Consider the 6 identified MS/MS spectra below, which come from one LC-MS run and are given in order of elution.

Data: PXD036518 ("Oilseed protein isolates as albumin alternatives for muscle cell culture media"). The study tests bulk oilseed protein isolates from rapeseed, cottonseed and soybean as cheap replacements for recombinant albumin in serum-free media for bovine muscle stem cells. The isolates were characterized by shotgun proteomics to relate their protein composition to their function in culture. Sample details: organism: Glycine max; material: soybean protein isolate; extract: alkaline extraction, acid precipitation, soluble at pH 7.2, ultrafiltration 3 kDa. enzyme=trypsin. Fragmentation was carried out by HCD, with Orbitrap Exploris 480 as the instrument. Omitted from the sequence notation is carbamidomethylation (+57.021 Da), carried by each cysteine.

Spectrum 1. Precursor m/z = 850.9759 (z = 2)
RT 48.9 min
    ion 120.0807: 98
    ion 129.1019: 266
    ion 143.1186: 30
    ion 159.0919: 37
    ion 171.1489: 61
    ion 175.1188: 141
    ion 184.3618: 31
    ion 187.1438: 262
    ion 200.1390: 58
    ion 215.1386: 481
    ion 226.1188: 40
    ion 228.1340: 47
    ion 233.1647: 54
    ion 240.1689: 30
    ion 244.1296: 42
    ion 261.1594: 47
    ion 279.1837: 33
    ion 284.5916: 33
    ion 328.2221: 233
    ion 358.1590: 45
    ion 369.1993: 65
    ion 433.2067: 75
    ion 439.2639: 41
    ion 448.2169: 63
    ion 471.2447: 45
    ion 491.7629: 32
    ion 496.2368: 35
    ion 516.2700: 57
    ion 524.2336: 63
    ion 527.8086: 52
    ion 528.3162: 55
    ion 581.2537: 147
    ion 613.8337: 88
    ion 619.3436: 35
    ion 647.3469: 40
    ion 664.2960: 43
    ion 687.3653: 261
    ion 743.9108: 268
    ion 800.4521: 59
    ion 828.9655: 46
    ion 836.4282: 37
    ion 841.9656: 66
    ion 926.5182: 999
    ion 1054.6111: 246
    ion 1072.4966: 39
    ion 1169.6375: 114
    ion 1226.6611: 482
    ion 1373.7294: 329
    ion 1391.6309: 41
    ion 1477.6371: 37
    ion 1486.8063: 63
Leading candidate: TLLFGDKPVTIFGHR, 99%
Modifications: none
Chemical formula: C80H125N21O20
Explained intensity: 76%
Cleavages seen: 10 of 14
Protein's organism: Glycine max
Precursor neutral mass: 1699.937 Da
Peak labels:
    ion 120.0807: 98 <imm. F>
    ion 129.1019: 266 <n/a>
    ion 143.1186: 30 <n/a>
    ion 159.0919: 37 <n/a>
    ion 171.1489: 61 <n/a>
    ion 175.1188: 141 <y1>
    ion 184.3618: 31 <n/a>
    ion 187.1438: 262 <a2>
    ion 200.1390: 58 <n/a>
    ion 215.1386: 481 <b2>
    ion 226.1188: 40 <n/a>
    ion 228.1340: 47 <n/a>
    ion 233.1647: 54 <int. LF-CO>
    ion 240.1689: 30 <n/a>
    ion 244.1296: 42 <int. DK>
    ion 261.1594: 47 <int. LF>
    ion 279.1837: 33 <n/a>
    ion 284.5916: 33 <n/a>
    ion 328.2221: 233 <b3>
    ion 358.1590: 45 <n/a>
    ion 369.1993: 65 <y3>
    ion 433.2067: 75 <int. LFGD>
    ion 439.2639: 41 <n/a>
    ion 448.2169: 63 <int. FGDK>
    ion 471.2447: 45 <n/a>
    ion 491.7629: 32 <n/a>
    ion 496.2368: 35 <n/a>
    ion 516.2700: 57 <y4>
    ion 524.2336: 63 <n/a>
    ion 527.8086: 52 <y9^2>
    ion 528.3162: 55 <n/a>
    ion 581.2537: 147 <n/a>
    ion 613.8337: 88 <y11^2>
    ion 619.3436: 35 <n/a>
    ion 647.3469: 40 <n/a>
    ion 664.2960: 43 <n/a>
    ion 687.3653: 261 <y12^2>
    ion 743.9108: 268 <y13^2>
    ion 800.4521: 59 <y14^2>
    ion 828.9655: 46 <n/a>
    ion 836.4282: 37 <n/a>
    ion 841.9656: 66 <p-H2O^2>
    ion 926.5182: 999 <y8>
    ion 1054.6111: 246 <y9>
    ion 1072.4966: 39 <n/a>
    ion 1169.6375: 114 <y10>
    ion 1226.6611: 482 <y11>
    ion 1373.7294: 329 <y12>
    ion 1391.6309: 41 <n/a>
    ion 1477.6371: 37 <n/a>
    ion 1486.8063: 63 <y13>

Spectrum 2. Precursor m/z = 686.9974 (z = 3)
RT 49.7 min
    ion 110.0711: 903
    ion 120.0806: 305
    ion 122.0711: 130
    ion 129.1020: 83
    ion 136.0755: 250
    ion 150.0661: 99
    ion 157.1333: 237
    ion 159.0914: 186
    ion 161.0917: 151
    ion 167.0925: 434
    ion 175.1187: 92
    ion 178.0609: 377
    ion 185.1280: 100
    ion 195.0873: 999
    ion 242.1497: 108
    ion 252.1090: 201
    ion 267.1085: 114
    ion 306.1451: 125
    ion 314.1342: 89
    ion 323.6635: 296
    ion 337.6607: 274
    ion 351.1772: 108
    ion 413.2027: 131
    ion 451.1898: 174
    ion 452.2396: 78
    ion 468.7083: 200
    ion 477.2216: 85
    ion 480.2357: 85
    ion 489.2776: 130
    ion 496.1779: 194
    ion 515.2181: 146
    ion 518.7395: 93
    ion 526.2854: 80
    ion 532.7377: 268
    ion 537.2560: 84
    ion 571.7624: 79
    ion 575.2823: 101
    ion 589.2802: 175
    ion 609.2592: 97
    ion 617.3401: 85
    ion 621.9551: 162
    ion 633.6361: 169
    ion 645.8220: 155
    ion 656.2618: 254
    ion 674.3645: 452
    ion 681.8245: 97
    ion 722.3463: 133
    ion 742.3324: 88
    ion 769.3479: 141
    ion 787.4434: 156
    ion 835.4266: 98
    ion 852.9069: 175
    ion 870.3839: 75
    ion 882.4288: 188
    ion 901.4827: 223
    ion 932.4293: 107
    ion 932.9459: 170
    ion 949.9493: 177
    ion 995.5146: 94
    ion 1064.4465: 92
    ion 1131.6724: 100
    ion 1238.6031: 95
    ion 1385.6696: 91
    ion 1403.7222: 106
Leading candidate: GHGVWHFDQILLHEGGDAA, 99%
Modifications: none
Chemical formula: C93H131N27O27
Explained intensity: 53%
Cleavages seen: 12 of 18
Protein's organism: Glycine max
Precursor neutral mass: 2057.970 Da
Peak labels:
    ion 110.0711: 903 <imm. H>
    ion 120.0806: 305 <imm. F>
    ion 122.0711: 130 <n/a>
    ion 129.1020: 83 <n/a>
    ion 136.0755: 250 <n/a>
    ion 150.0661: 99 <n/a>
    ion 157.1333: 237 <n/a>
    ion 159.0914: 186 <imm. W>
    ion 161.0917: 151 <y2>
    ion 167.0925: 434 <a2>
    ion 175.1187: 92 <n/a>
    ion 178.0609: 377 <n/a>
    ion 185.1280: 100 <n/a>
    ion 195.0873: 999 <b2>
    ion 242.1497: 108 <int. QI>
    ion 252.1090: 201 <b3>
    ion 267.1085: 114 <int. HE>
    ion 306.1451: 125 <n/a>
    ion 314.1342: 89 <n/a>
    ion 323.6635: 296 <n/a>
    ion 337.6607: 274 <b6^2>
    ion 351.1772: 108 <b4>
    ion 413.2027: 131 <n/a>
    ion 451.1898: 174 <n/a>
    ion 452.2396: 78 <n/a>
    ion 468.7083: 200 <b8^2>
    ion 477.2216: 85 <n/a>
    ion 480.2357: 85 <int. HGVW>
    ion 489.2776: 130 <n/a>
    ion 496.1779: 194 <n/a>
    ion 515.2181: 146 <n/a>
    ion 518.7395: 93 <n/a>
    ion 526.2854: 80 <n/a>
    ion 532.7377: 268 <b9^2>
    ion 537.2560: 84 <b5>
    ion 571.7624: 79 <n/a>
    ion 575.2823: 101 <n/a>
    ion 589.2802: 175 <b10^2>
    ion 609.2592: 97 <n/a>
    ion 617.3401: 85 <n/a>
    ion 621.9551: 162 <n/a>
    ion 633.6361: 169 <n/a>
    ion 645.8220: 155 <b11^2>
    ion 656.2618: 254 <y7>
    ion 674.3645: 452 <n/a>
    ion 681.8245: 97 <n/a>
    ion 722.3463: 133 <n/a>
    ion 742.3324: 88 <n/a>
    ion 769.3479: 141 <y8>
    ion 787.4434: 156 <n/a>
    ion 835.4266: 98 <n/a>
    ion 852.9069: 175 <n/a>
    ion 870.3839: 75 <n/a>
    ion 882.4288: 188 <y9>
    ion 901.4827: 223 <n/a>
    ion 932.4293: 107 <n/a>
    ion 932.9459: 170 <y17^2>
    ion 949.9493: 177 <b17^2>
    ion 995.5146: 94 <y10>
    ion 1064.4465: 92 <n/a>
    ion 1131.6724: 100 <n/a>
    ion 1238.6031: 95 <y12>
    ion 1385.6696: 91 <y13>
    ion 1403.7222: 106 <b12>

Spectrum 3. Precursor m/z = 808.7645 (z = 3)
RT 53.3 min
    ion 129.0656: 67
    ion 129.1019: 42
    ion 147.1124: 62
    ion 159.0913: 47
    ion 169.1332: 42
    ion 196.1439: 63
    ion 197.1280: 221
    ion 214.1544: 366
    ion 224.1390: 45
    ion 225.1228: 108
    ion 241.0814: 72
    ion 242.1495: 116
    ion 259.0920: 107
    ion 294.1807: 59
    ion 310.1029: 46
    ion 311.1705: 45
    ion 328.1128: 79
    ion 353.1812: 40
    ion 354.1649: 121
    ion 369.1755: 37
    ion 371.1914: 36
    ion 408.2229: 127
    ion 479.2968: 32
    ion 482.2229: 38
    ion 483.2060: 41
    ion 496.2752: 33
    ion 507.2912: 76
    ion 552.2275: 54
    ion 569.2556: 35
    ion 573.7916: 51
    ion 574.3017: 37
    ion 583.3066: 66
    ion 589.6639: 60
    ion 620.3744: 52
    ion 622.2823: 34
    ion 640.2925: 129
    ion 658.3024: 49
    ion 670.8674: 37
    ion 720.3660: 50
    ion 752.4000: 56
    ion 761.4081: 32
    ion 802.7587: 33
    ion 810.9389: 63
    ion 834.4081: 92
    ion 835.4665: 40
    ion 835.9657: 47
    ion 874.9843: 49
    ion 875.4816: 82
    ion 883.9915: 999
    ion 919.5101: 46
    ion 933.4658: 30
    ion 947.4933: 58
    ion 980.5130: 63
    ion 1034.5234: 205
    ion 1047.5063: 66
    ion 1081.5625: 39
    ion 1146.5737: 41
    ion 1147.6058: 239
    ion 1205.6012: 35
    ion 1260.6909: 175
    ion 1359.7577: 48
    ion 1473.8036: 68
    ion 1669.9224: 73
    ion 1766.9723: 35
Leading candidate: QIEESAPPVNVILSINHSSYVK, 99%
Modifications: none
Chemical formula: C108H174N28O35
Explained intensity: 84%
Cleavages seen: 16 of 21
Precursor neutral mass: 2423.272 Da
Peak labels:
    ion 129.0656: 67 <n/a>
    ion 129.1019: 42 <y1-H2O>
    ion 147.1124: 62 <y1>
    ion 159.0913: 47 <n/a>
    ion 169.1332: 42 <int. PV-CO>
    ion 196.1439: 63 <n/a>
    ion 197.1280: 221 <int. PV>
    ion 214.1544: 366 <a2>
    ion 224.1390: 45 <b2-H2O>
    ion 225.1228: 108 <b2-NH3>
    ion 241.0814: 72 <int. EE-H2O>
    ion 242.1495: 116 <b2>
    ion 259.0920: 107 <int. EE>
    ion 294.1807: 59 <int. PPV>
    ion 310.1029: 46 <n/a>
    ion 311.1705: 45 <int. PVN>
    ion 328.1128: 79 <n/a>
    ion 353.1812: 40 <b3-H2O>
    ion 354.1649: 121 <b3-NH3>
    ion 369.1755: 37 <n/a>
    ion 371.1914: 36 <b3>
    ion 408.2229: 127 <int. PPVN>
    ion 479.2968: 32 <n/a>
    ion 482.2229: 38 <b4-H2O>
    ion 483.2060: 41 <b4-NH3>
    ion 496.2752: 33 <y4>
    ion 507.2912: 76 <int. PPVNV>
    ion 552.2275: 54 <n/a>
    ion 569.2556: 35 <b5-H2O>
    ion 573.7916: 51 <n/a>
    ion 574.3017: 37 <y10^2>
    ion 583.3066: 66 <y5>
    ion 589.6639: 60 <n/a>
    ion 620.3744: 52 <int. PPVNVI>
    ion 622.2823: 34 <n/a>
    ion 640.2925: 129 <b6-H2O>
    ion 658.3024: 49 <b6>
    ion 670.8674: 37 <n/a>
    ion 720.3660: 50 <y6>
    ion 752.4000: 56 <n/a>
    ion 761.4081: 32 <n/a>
    ion 802.7587: 33 <p-H2O^3>
    ion 810.9389: 63 <n/a>
    ion 834.4081: 92 <y7>
    ion 835.4665: 40 <y15^2>
    ion 835.9657: 47 <y15^2 iso1>
    ion 874.9843: 49 <y16-H2O^2>
    ion 875.4816: 82 <y16-NH3^2>
    ion 883.9915: 999 <y16^2>
    ion 919.5101: 46 <y17^2>
    ion 933.4658: 30 <b9-H2O>
    ion 947.4933: 58 <y8>
    ion 980.5130: 63 <n/a>
    ion 1034.5234: 205 <y9>
    ion 1047.5063: 66 <b10-H2O>
    ion 1081.5625: 39 <n/a>
    ion 1146.5737: 41 <b11-H2O>
    ion 1147.6058: 239 <y10>
    ion 1205.6012: 35 <n/a>
    ion 1260.6909: 175 <y11>
    ion 1359.7577: 48 <y12>
    ion 1473.8036: 68 <y13>
    ion 1669.9224: 73 <y15>
    ion 1766.9723: 35 <y16>

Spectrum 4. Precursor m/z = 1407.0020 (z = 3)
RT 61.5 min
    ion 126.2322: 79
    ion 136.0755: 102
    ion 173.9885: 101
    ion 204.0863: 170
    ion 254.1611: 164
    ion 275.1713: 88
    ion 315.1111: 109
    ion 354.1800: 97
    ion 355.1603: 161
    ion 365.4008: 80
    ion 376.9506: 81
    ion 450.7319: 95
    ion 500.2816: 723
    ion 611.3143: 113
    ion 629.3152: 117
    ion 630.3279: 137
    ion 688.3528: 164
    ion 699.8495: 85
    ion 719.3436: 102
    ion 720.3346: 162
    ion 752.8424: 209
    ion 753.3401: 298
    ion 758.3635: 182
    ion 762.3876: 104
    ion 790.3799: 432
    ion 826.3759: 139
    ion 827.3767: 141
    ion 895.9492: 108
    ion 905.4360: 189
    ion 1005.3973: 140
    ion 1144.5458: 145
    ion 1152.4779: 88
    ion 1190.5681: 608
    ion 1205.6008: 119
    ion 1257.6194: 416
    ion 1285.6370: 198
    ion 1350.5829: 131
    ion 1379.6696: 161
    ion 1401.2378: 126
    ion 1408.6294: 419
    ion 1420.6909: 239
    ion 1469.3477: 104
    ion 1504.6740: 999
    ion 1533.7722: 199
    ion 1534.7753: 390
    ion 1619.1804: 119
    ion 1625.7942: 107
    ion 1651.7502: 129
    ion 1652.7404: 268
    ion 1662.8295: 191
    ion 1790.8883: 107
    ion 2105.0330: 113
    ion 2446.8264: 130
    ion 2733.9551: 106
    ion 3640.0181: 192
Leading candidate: RPSYTNAPQEIYIQQGSGIFGM[+15.9949]IFPGCPSTFEEPQQK, 90%
Modifications: oxidation on M22
Chemical formula: C188H280N48O59S2
Explained intensity: 58%
Cleavages seen: 16 of 36
Protein's organism: Glycine max
Precursor neutral mass: 4217.984 Da
Peak labels:
    ion 126.2322: 79 <n/a>
    ion 136.0755: 102 <imm. Y>
    ion 173.9885: 101 <n/a>
    ion 204.0863: 170 <n/a>
    ion 254.1611: 164 <b2>
    ion 275.1713: 88 <y2>
    ion 315.1111: 109 <int. PGC>
    ion 354.1800: 97 <int. PQQ>
    ion 355.1603: 161 <int. PQE>
    ion 365.4008: 80 <n/a>
    ion 376.9506: 81 <n/a>
    ion 450.7319: 95 <n/a>
    ion 500.2816: 723 <y4>
    ion 611.3143: 113 <y5-H2O>
    ion 629.3152: 117 <y5>
    ion 630.3279: 137 <n/a>
    ion 688.3528: 164 <n/a>
    ion 699.8495: 85 <n/a>
    ion 719.3436: 102 <b6>
    ion 720.3346: 162 <n/a>
    ion 752.8424: 209 <y13^2>
    ion 753.3401: 298 <y13^2 iso1>
    ion 758.3635: 182 <y6>
    ion 762.3876: 104 <a7>
    ion 790.3799: 432 <b7>
    ion 826.3759: 139 <y14^2>
    ion 827.3767: 141 <n/a>
    ion 895.9492: 108 <n/a>
    ion 905.4360: 189 <y7>
    ion 1005.3973: 140 <n/a>
    ion 1144.5458: 145 <b10>
    ion 1152.4779: 88 <n/a>
    ion 1190.5681: 608 <y10>
    ion 1205.6008: 119 <n/a>
    ion 1257.6194: 416 <b11>
    ion 1285.6370: 198 <n/a>
    ion 1350.5829: 131 <y11>
    ion 1379.6696: 161 <n/a>
    ion 1401.2378: 126 <n/a>
    ion 1408.6294: 419 <n/a>
    ion 1420.6909: 239 <b12>
    ion 1469.3477: 104 <n/a>
    ion 1504.6740: 999 <y13>
    ion 1533.7722: 199 <b13>
    ion 1534.7753: 390 <n/a>
    ion 1619.1804: 119 <n/a>
    ion 1625.7942: 107 <n/a>
    ion 1651.7502: 129 <y14>
    ion 1652.7404: 268 <n/a>
    ion 1662.8295: 191 <n/a>
    ion 1790.8883: 107 <n/a>
    ion 2105.0330: 113 <n/a>
    ion 2446.8264: 130 <n/a>
    ion 2733.9551: 106 <n/a>
    ion 3640.0181: 192 <n/a>

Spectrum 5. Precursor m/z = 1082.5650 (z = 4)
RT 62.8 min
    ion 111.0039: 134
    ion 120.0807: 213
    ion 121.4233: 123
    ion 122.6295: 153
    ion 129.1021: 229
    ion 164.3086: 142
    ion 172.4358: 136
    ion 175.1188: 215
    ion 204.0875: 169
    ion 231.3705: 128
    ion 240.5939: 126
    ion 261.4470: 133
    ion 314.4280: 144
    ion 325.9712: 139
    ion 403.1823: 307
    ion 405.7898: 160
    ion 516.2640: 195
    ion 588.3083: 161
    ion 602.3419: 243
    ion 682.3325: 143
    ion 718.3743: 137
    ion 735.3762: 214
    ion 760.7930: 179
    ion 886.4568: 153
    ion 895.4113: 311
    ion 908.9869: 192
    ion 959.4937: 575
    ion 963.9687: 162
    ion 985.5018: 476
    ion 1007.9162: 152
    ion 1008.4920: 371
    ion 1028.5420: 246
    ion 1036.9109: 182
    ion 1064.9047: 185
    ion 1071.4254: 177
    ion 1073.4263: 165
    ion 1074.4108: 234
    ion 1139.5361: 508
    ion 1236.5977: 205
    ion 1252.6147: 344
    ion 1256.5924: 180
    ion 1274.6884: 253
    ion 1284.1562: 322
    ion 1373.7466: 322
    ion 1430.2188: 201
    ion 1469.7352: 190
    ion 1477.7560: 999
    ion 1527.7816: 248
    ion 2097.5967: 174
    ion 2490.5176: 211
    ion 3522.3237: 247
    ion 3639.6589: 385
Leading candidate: ISSDLKPGMVFVVPPGHPFVTIASNKENLLMICFEVNAR, 90%
Modifications: only the fixed ones
Chemical formula: C196H312N50O54S3
Explained intensity: 42%
Cleavages seen: 12 of 38
Precursor neutral mass: 4326.231 Da
Peak labels:
    ion 111.0039: 134 <n/a>
    ion 120.0807: 213 <imm. F>
    ion 121.4233: 123 <n/a>
    ion 122.6295: 153 <n/a>
    ion 129.1021: 229 <n/a>
    ion 164.3086: 142 <n/a>
    ion 172.4358: 136 <n/a>
    ion 175.1188: 215 <y1>
    ion 204.0875: 169 <n/a>
    ion 231.3705: 128 <n/a>
    ion 240.5939: 126 <n/a>
    ion 261.4470: 133 <n/a>
    ion 314.4280: 144 <n/a>
    ion 325.9712: 139 <n/a>
    ion 403.1823: 307 <b4>
    ion 405.7898: 160 <n/a>
    ion 516.2640: 195 <b5>
    ion 588.3083: 161 <y5>
    ion 602.3419: 243 <n/a>
    ion 682.3325: 143 <n/a>
    ion 718.3743: 137 <n/a>
    ion 735.3762: 214 <y6>
    ion 760.7930: 179 <n/a>
    ion 886.4568: 153 <n/a>
    ion 895.4113: 311 <y7>
    ion 908.9869: 192 <n/a>
    ion 959.4937: 575 <n/a>
    ion 963.9687: 162 <n/a>
    ion 985.5018: 476 <y26^3>
    ion 1007.9162: 152 <n/a>
    ion 1008.4920: 371 <y8>
    ion 1028.5420: 246 <b10>
    ion 1036.9109: 182 <n/a>
    ion 1064.9047: 185 <n/a>
    ion 1071.4254: 177 <n/a>
    ion 1073.4263: 165 <n/a>
    ion 1074.4108: 234 <n/a>
    ion 1139.5361: 508 <y9>
    ion 1236.5977: 205 <n/a>
    ion 1252.6147: 344 <y10>
    ion 1256.5924: 180 <n/a>
    ion 1274.6884: 253 <b12>
    ion 1284.1562: 322 <n/a>
    ion 1373.7466: 322 <b13>
    ion 1430.2188: 201 <n/a>
    ion 1469.7352: 190 <n/a>
    ion 1477.7560: 999 <y26^2>
    ion 1527.7816: 248 <n/a>
    ion 2097.5967: 174 <n/a>
    ion 2490.5176: 211 <n/a>
    ion 3522.3237: 247 <n/a>
    ion 3639.6589: 385 <n/a>

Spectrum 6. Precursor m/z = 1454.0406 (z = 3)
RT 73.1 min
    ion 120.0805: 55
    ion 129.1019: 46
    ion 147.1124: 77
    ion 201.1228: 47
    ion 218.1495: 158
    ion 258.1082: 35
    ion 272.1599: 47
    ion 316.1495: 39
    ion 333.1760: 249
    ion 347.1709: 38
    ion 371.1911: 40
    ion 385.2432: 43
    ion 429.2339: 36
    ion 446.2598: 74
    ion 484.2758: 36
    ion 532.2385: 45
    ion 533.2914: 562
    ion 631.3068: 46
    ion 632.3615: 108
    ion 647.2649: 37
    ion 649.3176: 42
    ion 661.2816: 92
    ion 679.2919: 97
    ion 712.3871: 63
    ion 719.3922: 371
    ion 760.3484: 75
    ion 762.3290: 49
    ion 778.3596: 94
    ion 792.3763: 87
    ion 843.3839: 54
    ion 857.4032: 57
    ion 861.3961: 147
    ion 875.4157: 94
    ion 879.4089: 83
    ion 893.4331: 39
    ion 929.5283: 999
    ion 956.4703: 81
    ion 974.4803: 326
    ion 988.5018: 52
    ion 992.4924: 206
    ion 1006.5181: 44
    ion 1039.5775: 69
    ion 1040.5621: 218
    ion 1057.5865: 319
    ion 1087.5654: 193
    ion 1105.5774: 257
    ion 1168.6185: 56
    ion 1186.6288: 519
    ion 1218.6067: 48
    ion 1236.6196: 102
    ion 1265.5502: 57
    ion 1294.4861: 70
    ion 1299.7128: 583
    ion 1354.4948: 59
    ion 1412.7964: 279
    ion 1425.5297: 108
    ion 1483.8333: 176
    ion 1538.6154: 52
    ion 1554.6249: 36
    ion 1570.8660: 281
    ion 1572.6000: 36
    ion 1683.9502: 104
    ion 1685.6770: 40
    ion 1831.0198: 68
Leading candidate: VTIDGYETLIMSDESTESETEQAFLSAILEQPISVSIDAK, 99%
Modifications: none
Chemical formula: C189H303N43O72S
Explained intensity: 84%
Cleavages seen: 24 of 39
Precursor neutral mass: 4359.100 Da
Peak labels:
    ion 120.0805: 55 <imm. F>
    ion 129.1019: 46 <y1-H2O>
    ion 147.1124: 77 <y1>
    ion 201.1228: 47 <b2>
    ion 218.1495: 158 <y2>
    ion 258.1082: 35 <int. EQ>
    ion 272.1599: 47 <int. LSA>
    ion 316.1495: 39 <y3-NH3>
    ion 333.1760: 249 <y3>
    ion 347.1709: 38 <int. QAF>
    ion 371.1911: 40 <int. LEQ>
    ion 385.2432: 43 <int. LSAI>
    ion 429.2339: 36 <b4>
    ion 446.2598: 74 <y4>
    ion 484.2758: 36 <int. ILEQ>
    ion 532.2385: 45 <n/a>
    ion 533.2914: 562 <y5>
    ion 631.3068: 46 <b6-H2O>
    ion 632.3615: 108 <y6>
    ion 647.2649: 37 <n/a>
    ion 649.3176: 42 <b6>
    ion 661.2816: 92 <n/a>
    ion 679.2919: 97 <n/a>
    ion 712.3871: 63 <n/a>
    ion 719.3922: 371 <y7>
    ion 760.3484: 75 <b7-H2O>
    ion 762.3290: 49 <n/a>
    ion 778.3596: 94 <b7>
    ion 792.3763: 87 <n/a>
    ion 843.3839: 54 <n/a>
    ion 857.4032: 57 <n/a>
    ion 861.3961: 147 <b8-H2O>
    ion 875.4157: 94 <n/a>
    ion 879.4089: 83 <b8>
    ion 893.4331: 39 <n/a>
    ion 929.5283: 999 <y9>
    ion 956.4703: 81 <n/a>
    ion 974.4803: 326 <b9-H2O>
    ion 988.5018: 52 <n/a>
    ion 992.4924: 206 <b9>
    ion 1006.5181: 44 <n/a>
    ion 1039.5775: 69 <y10-H2O>
    ion 1040.5621: 218 <y10-NH3>
    ion 1057.5865: 319 <y10>
    ion 1087.5654: 193 <b10-H2O>
    ion 1105.5774: 257 <b10>
    ion 1168.6185: 56 <y11-H2O>
    ion 1186.6288: 519 <y11>
    ion 1218.6067: 48 <b11-H2O>
    ion 1236.6196: 102 <b11>
    ion 1265.5502: 57 <n/a>
    ion 1294.4861: 70 <n/a>
    ion 1299.7128: 583 <y12>
    ion 1354.4948: 59 <n/a>
    ion 1412.7964: 279 <y13>
    ion 1425.5297: 108 <n/a>
    ion 1483.8333: 176 <y14>
    ion 1538.6154: 52 <n/a>
    ion 1554.6249: 36 <n/a>
    ion 1570.8660: 281 <y15>
    ion 1572.6000: 36 <n/a>
    ion 1683.9502: 104 <y16>
    ion 1685.6770: 40 <n/a>
    ion 1831.0198: 68 <y17>